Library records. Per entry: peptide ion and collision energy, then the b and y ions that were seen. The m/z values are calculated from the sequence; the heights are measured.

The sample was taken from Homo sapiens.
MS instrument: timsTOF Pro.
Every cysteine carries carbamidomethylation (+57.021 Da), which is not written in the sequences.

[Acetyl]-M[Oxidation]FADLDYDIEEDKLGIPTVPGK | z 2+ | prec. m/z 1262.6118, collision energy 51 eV
- 190.053,356 b1
- 301.187,537 y3
- 337.122,221 b2
- 400.255,416 y4
- 408.159,362 b3
- 501.303,309 y5
- 523.186,389 b4
- 598.356,1000 y6
- 636.270,141 b5
- 711.440,148 y7
- 751.297,463 b6
- 768.461,362 y8
- 914.360,235 b7
- 1029.387,269 b8
- 1124.667,215 y11
- 1142.471,389 b9
- 1253.710,67 y12
- 1382.753,67 y13

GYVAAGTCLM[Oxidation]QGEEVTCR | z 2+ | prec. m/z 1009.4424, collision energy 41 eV
- 221.092,968 b2
- 320.160,538 b3
- 335.150,290 y2
- 391.198,731 b4
- 436.197,1000 y3
- 462.235,613 b5
- 519.256,118 b6
- 535.266,634 y4
- 620.304,807 b7
- 664.308,323 y5
- 780.335,581 b8
- 793.351,419 y6
- 850.372,516 y7
- 893.419,333 b9
- 978.431,591 y8
- 1040.454,516 b10
- 1125.466,505 y9
- 1168.513,484 b11
- 1238.550,108 y10
- 1398.581,237 y11
- 1483.619,280 b14
- 1499.629,312 y12
- 1556.650,129 y13
- 1582.688,108 b15
- 1627.687,441 y14
- 1683.735,108 b16
- 1698.724,323 y15

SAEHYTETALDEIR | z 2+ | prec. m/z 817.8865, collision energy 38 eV
- 288.203,494 y2
- 417.246,522 y3
- 425.178,1000 b4
- 532.273,292 y4
- 588.241,540 b5
- 645.357,337 y5
- 689.289,320 b6
- 716.394,399 y6
- 817.441,56 y7
- 818.332,388 b7
- 919.379,292 b8
- 946.484,483 y8
- 990.416,118 b9
- 1047.532,742 y9
- 1103.500,185 b10
- 1210.595,146 y10
- 1218.527,73 b11
- 1347.654,225 y11

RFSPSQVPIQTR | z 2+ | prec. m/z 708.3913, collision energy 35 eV
- 304.177,585 b2
- 391.209,159 b3
- 404.225,524 y3
- 488.262,1000 b4
- 575.294,622 b5
- 614.362,317 y5
- 703.352,610 b6
- 713.430,476 y6
- 802.421,732 b7
- 841.489,293 y7
- 1012.557,659 b9
- 1112.606,780 y10
- 1140.616,293 b10
- 1259.674,293 y11

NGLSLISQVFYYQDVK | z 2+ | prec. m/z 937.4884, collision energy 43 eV
- 285.156,771 b3
- 361.208,824 y3
- 372.188,419 b4
- 485.272,324 b5
- 489.267,541 y4
- 598.356,662 b6
- 652.330,365 y5
- 685.388,1000 b7
- 815.393,771 y6
- 912.515,419 b9
- 962.462,419 y7
- 1061.530,648 y8
- 1189.589,459 y9
- 1276.621,378 y10

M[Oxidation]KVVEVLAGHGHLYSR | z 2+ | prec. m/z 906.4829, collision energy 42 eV
- 276.138,691 b2
- 375.206,482 b3
- 425.214,1000 y3
- 474.274,255 b4
- 538.298,473 y4
- 603.317,109 b5
- 675.357,109 y5
- 702.385,273 b6
- 732.379,382 y6
- 815.470,464 b7
- 869.438,91 y7
- 886.507,418 b8
- 926.459,227 y8
- 943.528,382 b9
- 997.496,482 y9
- 1137.609,91 b11
- 1209.649,364 y11
- 1338.691,427 y12
- 1437.760,209 y13

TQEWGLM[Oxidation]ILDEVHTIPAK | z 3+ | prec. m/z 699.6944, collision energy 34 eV
- 230.114,256 b2
- 315.203,1000 y3
- 359.156,228 b3
- 428.287,277 y4
- 505.269,337 y9^2+
- 529.334,298 y5
- 545.235,267 b4
- 561.811,186 y10^2+
- 602.257,253 b5
- 618.353,182 y11^2+
- 666.393,242 y6
- 691.871,421 y12^2+
- 715.341,182 b6
- 748.413,186 y13^2+
- 765.462,81 y7
- 776.924,400 y14^2+
- 862.376,91 b7
- 869.963,109 y15^2+
- 894.504,175 y8
- 934.485,211 y16^2+
- 975.985,140 b17^2+
- 1009.531,179 y9
- 1122.615,203 y10
- 1235.699,133 y11

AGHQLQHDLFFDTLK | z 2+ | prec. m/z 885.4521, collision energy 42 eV
- 260.197,742 y2
- 361.245,645 y3
- 394.183,460 b4
- 476.271,1000 y4
- 507.267,177 b5
- 623.340,274 y5
- 635.326,323 b6
- 770.408,436 y6
- 772.385,89 b7
- 887.412,266 b8
- 998.519,516 y8
- 1000.496,81 b9
- 1135.578,282 y9
- 1147.564,105 b10
- 1263.637,226 y10
- 1294.633,202 b11
- 1376.721,427 y11

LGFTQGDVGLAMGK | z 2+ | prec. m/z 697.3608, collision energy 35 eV
- 204.134,606 y2
- 318.181,809 b3
- 406.212,245 y4
- 419.229,936 b4
- 604.309,575 b6
- 675.386,479 y7
- 790.413,362 y8
- 818.404,255 b8
- 847.434,521 y9
- 975.493,404 y10
- 988.510,106 b10
- 1076.541,1000 y11
- 1280.630,458 y13

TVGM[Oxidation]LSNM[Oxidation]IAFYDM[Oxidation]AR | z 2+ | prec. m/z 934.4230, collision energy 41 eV
- 246.156,68 y2
- 258.145,548 b3
- 393.191,555 y3
- 405.180,568 b4
- 508.218,493 y4
- 518.264,349 b5
- 605.296,719 b6
- 671.282,1000 y5
- 719.339,418 b7
- 818.350,925 y6
- 866.375,164 b8
- 889.387,521 y7
- 979.459,431 b9
- 1002.471,137 y8
- 1050.496,308 b10
- 1197.564,253 b11
- 1263.550,260 y10
- 1350.582,425 y11
- 1463.666,233 y12
- 1475.655,158 b13